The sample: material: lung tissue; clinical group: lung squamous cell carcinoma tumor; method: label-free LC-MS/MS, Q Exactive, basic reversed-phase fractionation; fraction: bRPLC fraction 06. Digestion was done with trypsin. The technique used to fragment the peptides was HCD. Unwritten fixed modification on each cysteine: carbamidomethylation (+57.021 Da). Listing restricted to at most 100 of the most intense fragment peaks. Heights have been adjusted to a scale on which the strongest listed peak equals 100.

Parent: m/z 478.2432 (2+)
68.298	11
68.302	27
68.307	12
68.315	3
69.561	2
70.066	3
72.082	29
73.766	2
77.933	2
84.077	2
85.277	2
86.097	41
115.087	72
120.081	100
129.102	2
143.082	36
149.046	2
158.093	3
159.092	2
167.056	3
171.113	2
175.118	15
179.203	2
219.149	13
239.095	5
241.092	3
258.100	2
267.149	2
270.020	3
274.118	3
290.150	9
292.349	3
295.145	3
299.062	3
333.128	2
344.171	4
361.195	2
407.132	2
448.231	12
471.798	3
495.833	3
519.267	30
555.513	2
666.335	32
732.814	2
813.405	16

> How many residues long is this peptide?
The peptide is 7 residues long.

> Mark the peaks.
175.118 (y1 +R); 361.195 (y2 +W); 448.231 (y3 +S); 519.267 (y4 +A); 666.335 (y5 +F); 813.405 (y6 +F); 143.082 (b1 +[Carbamyl]-V); 290.150 (b2 +F); 158.093 (y1-NH3); 344.171 (y2-NH3); 115.087 (a1); 267.149 (internal-FF-CO); 274.118 (internal-SW); 295.145 (internal-FF); 72.082 (V immonium); 120.081 (F immonium); 159.092 (W immonium)

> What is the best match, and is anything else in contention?
[Carbamyl]-VFFASWR - firm, 99%

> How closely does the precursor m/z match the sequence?
The expected m/z is 478.2429, making the error +0.7 ppm.

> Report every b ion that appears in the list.
b1 and b2.